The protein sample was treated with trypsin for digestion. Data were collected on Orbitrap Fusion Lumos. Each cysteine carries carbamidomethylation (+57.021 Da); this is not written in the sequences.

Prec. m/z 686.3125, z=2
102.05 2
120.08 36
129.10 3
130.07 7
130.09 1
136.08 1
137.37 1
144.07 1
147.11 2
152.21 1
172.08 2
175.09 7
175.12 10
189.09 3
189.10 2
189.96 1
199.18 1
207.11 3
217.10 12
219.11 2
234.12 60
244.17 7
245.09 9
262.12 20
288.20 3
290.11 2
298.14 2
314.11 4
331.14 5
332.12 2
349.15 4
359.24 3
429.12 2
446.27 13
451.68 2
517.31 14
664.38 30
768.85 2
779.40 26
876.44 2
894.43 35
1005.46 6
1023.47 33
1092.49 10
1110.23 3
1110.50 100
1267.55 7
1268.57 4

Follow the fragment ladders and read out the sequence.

The precursor ion (m/z 686.3125, charge 2+) has a neutral mass of 1370.610 Da.

y fragments, read from the C-terminus, starting with one water and one proton (19.018):
y1 175.12: +156.10 = R
y2 288.20: +113.08 = L/I
y3 359.24: +71.04 = A
y4 446.27: +87.03 = S
y5 517.31: +71.04 = A
y6 664.38: +147.07 = F
y7 779.40: +115.02 = D
y8 894.43: +115.03 = D
y9 1023.47: +129.04 = E
y10 1110.50: +87.03 = S
Delta (MH+ - last y): 261.12 = a gap (could be F + N, in either order)

b ions, from the N-terminus, starting at a proton (1.007):
b2 262.12: +261.11 = a gap (could be F + N, in either order)
b3 349.15: +87.03 = S

That gives [261.11]SEDDFASALR; these steps do not settle the rest. L is written for L/I.

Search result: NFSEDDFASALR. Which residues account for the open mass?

The gap of 261.11 is NF, calculated 261.111.
The whole peptide comes to 1370.610 Da, against 1370.610 measured.

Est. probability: 99%
Ion assignments: Imm-E = 102.05, Imm-F = 120.08, y1 = 175.12, internal FA = 219.11, a2 = 234.12, b2-17 = 245.09, b2 = 262.12, y2 = 288.20, b3-18 = 331.14, b3 = 349.15, y3 = 359.24, y4 = 446.27, y5 = 517.31, y6 = 664.38, y7 = 779.40, y8 = 894.43, y9-18 = 1005.46, y9 = 1023.47, y10-18 = 1092.49, y10 = 1110.50